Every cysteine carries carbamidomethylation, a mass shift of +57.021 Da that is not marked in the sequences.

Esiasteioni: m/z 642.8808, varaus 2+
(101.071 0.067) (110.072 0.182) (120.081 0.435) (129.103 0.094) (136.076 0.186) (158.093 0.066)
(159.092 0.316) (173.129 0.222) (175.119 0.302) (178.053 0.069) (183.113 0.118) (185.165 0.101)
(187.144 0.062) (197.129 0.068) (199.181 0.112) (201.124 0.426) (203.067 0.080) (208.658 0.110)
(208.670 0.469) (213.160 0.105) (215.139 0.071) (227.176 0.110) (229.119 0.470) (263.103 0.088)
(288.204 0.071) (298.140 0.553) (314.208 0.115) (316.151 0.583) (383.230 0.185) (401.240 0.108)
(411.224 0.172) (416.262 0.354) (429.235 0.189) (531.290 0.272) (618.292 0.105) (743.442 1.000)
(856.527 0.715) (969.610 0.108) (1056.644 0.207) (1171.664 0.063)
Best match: LDSLLVLDQLR (almost certain)
Molecular formula: C57H101N15O18
Calculated mass: 1283.7449 Da
Precursor error: +1.7 ppm
Explained intensity: 70%
Neutral mass: 1283.747 Da
Residues the ladder does not order: V6-L7
Explained peaks: 175.119 is y1 | 288.204 is y2 | 416.262 is y3 | 531.290 is y4 | 743.442 is y6 | 856.527 is y7 | 969.610 is y8 | 1056.644 is y9 | 1171.664 is y10 | 229.119 is b2 | 316.151 is b3 | 429.235 is b4 | 158.093 is y1-NH3 | 298.140 is b3-H2O | 411.224 is b4-H2O | 201.124 is a2 | 401.240 is a4 | 185.165 is internal-LV-CO | 199.181 is internal-LL-CO | 203.067 is internal-DS | 213.160 is internal-LV | 227.176 is internal-LL | 314.208 is internal-SLL | 101.071 is imm. Q

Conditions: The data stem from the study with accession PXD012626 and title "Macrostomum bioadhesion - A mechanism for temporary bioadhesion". Sample source (organism): Macrostomum lignano. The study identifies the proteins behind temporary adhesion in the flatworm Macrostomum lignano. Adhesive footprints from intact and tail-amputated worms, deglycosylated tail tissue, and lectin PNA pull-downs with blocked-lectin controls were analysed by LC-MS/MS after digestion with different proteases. Recorded for this sample: strain: DV1; material: tail tissue; extract: deglycosylated. Cleaved with trypsin. Fragment spectra were generated by HCD and measured on Q Exactive.